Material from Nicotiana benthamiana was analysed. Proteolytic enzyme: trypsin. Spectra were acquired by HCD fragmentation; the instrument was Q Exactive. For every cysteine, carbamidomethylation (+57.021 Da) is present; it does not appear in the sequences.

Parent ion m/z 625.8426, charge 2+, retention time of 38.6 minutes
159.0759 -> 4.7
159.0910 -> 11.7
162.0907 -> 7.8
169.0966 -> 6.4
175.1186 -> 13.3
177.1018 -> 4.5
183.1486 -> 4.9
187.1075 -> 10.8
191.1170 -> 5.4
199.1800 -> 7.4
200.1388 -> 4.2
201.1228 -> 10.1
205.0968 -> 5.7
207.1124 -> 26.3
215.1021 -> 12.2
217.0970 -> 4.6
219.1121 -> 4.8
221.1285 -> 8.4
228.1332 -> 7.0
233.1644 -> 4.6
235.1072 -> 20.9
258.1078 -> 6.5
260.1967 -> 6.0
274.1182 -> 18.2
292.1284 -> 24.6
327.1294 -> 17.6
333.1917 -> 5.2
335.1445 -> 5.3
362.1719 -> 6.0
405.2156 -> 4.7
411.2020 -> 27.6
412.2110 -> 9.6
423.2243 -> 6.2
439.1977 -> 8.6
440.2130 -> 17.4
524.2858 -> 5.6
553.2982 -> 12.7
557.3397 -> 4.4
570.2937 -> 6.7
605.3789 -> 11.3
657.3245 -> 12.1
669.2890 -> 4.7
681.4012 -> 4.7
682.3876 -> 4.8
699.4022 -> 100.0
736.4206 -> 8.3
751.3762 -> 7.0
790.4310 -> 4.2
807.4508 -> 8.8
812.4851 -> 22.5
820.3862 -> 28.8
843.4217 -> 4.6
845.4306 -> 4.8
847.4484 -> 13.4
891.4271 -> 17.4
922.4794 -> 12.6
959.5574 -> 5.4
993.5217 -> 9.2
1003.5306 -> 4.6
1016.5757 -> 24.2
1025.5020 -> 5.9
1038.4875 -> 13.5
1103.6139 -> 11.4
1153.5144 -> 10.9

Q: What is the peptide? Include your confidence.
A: FSGFIPNDLLK
Estimated probability: 0.99

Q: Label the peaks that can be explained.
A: 207.1124 a2, 217.0970 b2-H2O, 235.1072 b2, 260.1967 y2, 274.1182 b3-H2O, 292.1284 b3, 327.1294 internal-PND, 405.2156 internal-SGFI, 411.2020 a4, 439.1977 b4, 440.2130 internal-IPND, 553.2982 internal-PNDLL, 699.4022 y6, 812.4851 y7, 959.5574 y8, 1016.5757 y9, 1103.6139 y10

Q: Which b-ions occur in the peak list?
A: b2, b3 and b4.